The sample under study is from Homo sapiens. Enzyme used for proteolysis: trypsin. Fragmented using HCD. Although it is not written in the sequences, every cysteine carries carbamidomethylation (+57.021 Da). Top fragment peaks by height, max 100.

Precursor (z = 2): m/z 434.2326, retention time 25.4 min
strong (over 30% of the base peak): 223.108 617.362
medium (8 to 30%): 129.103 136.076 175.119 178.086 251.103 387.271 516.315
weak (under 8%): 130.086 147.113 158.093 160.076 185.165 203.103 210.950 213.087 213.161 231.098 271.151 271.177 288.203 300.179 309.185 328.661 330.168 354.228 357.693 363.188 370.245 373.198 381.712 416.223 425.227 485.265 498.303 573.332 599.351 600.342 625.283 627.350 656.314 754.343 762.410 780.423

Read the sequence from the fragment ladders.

The precursor at m/z 434.2326 with charge 2+ has a neutral mass of 866.451 Da.

The y series goes from the C-terminus, and its starting value is water plus a proton (19.018):
y1 175.119: +156.101 = R
y2 288.203: +113.084 = L/I
y3 387.271: +99.068 = V
y4 516.315: +129.044 = E
y5 617.362: +101.047 = T
y6 780.423: +163.061 = Y
From the last y ion to the intact peptide (MH+): 87.03 = S

The peptide that matches is SYTEVIR, with a calculated mass of 866.450 Da. Note that the steps do not separate L from I.

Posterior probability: 0.99
Peak assignments: 223.108 = a2, 617.362 = y5, 136.076 = immonium Y, 516.315 = y4, 387.271 = y3, 175.119 = y1, 251.103 = b2, 231.098 = int TE, 425.227 = precursor-H2O(2+), 288.203 = y2, 381.712 = y6-H2O(2+), 330.168 = int TEV, 271.177 = y2-NH3, 185.165 = int VI-CO, 599.351 = y5-H2O, 203.103 = int TE-CO, 213.087 = int TE-H2O, 762.410 = y6-H2O, 780.423 = y6, 370.245 = y3-NH3, 600.342 = y5-NH3, 498.303 = y4-H2O, 158.093 = y1-NH3, 300.179 = y5-H2O(2+), 213.161 = int VI, 309.185 = y5(2+)